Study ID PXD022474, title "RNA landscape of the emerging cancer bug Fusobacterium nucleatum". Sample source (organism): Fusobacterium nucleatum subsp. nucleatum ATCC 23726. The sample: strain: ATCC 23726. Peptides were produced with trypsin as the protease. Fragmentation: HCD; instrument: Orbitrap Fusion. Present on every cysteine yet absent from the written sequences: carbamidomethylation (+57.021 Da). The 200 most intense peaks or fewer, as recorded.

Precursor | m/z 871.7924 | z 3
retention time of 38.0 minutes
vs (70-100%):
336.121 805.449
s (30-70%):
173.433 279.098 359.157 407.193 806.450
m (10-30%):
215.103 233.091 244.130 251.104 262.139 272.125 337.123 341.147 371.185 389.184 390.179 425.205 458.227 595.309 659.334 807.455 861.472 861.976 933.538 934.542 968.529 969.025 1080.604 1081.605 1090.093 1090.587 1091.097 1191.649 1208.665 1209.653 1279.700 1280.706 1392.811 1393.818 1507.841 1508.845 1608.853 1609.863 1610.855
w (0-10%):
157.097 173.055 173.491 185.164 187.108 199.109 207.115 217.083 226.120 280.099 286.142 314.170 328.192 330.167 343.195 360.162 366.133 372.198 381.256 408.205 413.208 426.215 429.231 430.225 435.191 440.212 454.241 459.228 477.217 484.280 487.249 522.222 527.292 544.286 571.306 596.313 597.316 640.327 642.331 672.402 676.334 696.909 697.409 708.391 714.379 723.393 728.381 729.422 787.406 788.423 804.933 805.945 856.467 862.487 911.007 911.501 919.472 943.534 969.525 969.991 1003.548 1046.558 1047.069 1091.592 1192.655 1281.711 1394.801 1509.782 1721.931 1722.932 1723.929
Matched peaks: 262.139 -> y(2) +DK, 425.205 -> y(3) +Y, 595.309 -> y(5) +GI, 708.391 -> y(6) +L, 805.449 -> y(7) +P, 933.538 -> y(8) +K, 1080.604 -> y(9) +F, 1208.665 -> y(10) +Q, 1279.700 -> y(11) +A, 1392.811 -> y(12) +L, 696.909 -> y(12)^2, 1507.841 -> y(13) +D, 1608.853 -> y(14) +T, 804.933 -> y(14)^2, 1721.931 -> y(15) +L, 861.472 -> y(15)^2, 911.007 -> y(16)^2 +V, 968.529 -> y(17)^2 +D, 1046.558 -> y(19)^2 +GV, 1090.093 -> y(20)^2 +S, 279.098 -> b(2) +YD, 336.121 -> b(3) +G, 435.191 -> b(4) +V, 522.222 -> b(5) +S, 244.130 -> y(2)-H2O, 407.193 -> y(3)-H2O, 788.423 -> y(7)-NH3, 1191.649 -> y(10)-NH3, 251.104 -> a(2), 157.097 -> internal GV, 173.055 -> internal DG, 187.108 -> internal VS, 215.103 -> internal VD, 217.083 -> internal TD, 272.125 -> internal DGV, 314.170 -> internal VDV, 330.167 -> internal LTD, 343.195 -> internal VSGV, 359.157 -> internal DGVS, 429.231 -> internal DVLT, 280.099 -> b(2) iso1, 337.123 -> b(3) iso1, 360.162 -> internal DGVS iso1, 596.313 -> y(5) iso1, 597.316 -> y(5) iso2, 697.409 -> y(12)^2 iso1, 806.450 -> y(7) iso1, 807.455 -> y(7) iso2, 861.976 -> y(15)^2 iso1, 911.501 -> y(16)^2 iso1, 934.542 -> y(8) iso1, 969.025 -> y(17)^2 iso1, 969.525 -> y(17)^2 iso2, 1047.069 -> y(19)^2 iso1, 1081.605 -> y(9) iso1, 1090.587 -> y(20)^2 iso1, 1091.097 -> y(20)^2 iso2, 1091.592 -> y(20)^2 iso3, 1192.655 -> y(10)-NH3 iso1, 1280.706 -> y(11) iso1, 1281.711 -> y(11) iso2, 1393.818 -> y(12) iso1, 1508.845 -> y(13) iso1, 1609.863 -> y(14) iso1, 1610.855 -> y(14) iso2, 1722.932 -> y(15) iso1, 1723.929 -> y(15) iso2
Rank 1: YDGVSGVDVLTDLAQFKPLGIYDK (prob. 0.90)
Elemental formula: C120H185N27O38
Monoisotopic mass: 2612.3374 Da
Precursor mass error: +6.9 ppm
Share of listed intensity explained: 73%
Bonds covered: 19 of 23
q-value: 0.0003
Protein match: Outer membrane protein transport protein, Ompp1/FadL/TodX family (HMPREF0397_0080, D5RA45)
Location: 118-141
Species: Fusobacterium nucleatum
Precursor neutral mass: 2612.355 Da
Residues whose order the peaks leave open: Y1-D2, G6-V7, G20-I21, D23-K24